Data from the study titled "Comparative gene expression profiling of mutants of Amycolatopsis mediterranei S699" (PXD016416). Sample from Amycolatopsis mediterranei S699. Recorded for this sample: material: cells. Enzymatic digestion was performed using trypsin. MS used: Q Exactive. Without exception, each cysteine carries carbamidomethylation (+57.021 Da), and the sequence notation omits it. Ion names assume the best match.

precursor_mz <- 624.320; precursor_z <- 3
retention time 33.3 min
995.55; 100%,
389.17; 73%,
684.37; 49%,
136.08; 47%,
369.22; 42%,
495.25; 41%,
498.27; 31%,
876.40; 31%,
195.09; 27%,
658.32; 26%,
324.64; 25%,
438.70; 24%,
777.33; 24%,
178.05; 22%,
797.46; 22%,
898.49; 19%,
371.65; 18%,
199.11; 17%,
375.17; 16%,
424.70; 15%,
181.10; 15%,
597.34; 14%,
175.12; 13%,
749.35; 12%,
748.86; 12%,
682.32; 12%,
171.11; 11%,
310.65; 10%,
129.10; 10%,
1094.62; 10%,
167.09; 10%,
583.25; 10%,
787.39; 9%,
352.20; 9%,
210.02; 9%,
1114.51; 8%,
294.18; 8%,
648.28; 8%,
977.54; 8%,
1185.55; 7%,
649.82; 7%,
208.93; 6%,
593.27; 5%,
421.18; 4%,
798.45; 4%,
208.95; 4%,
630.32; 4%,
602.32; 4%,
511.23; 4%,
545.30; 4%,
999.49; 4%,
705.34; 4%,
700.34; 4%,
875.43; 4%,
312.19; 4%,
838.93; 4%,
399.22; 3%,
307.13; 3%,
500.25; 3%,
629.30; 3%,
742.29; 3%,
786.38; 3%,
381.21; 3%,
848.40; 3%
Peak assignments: a2 = 167.09 | internal PT-CO = 171.11 | y1 = 175.12 | internal PT-H2O = 181.10 | b2 = 195.09 | internal PT = 199.11 | internal PTI-H2O = 294.18 | internal PTI = 312.19 | b7^2 = 324.64 | y3-NH3 = 352.20 | y3 = 369.22 | b8^2 = 389.17 | y7^2 = 399.22 | b9^2 = 438.70 | y4 = 498.27 | b6 = 511.23 | y5 = 597.34 | b7 = 648.28 | y6 = 684.37 | b8 = 777.33 | y7 = 797.46 | y16^2 = 838.93 | a9 = 848.40 | b9 = 876.40 | y8 = 898.49 | y9-H2O = 977.54 | y9 = 995.55 | y10 = 1094.62
Call: GHGATSHEVPTISVEPPR (confidence 0.99)
Chemical formula: C80H127N25O27
Theoretical neutral mass: 1869.9333 Da
Matched intensity: 62%
Bonds covered: 12 of 17
From protein: uroporphyrinogen-III C-methyltransferase (RAM_02475, A0A9R0NQX2)
Taxon: Amycolatopsis mediterranei
Precursor neutral mass: 1869.938 Da
Order taken from the database: G1-H2, G3-S6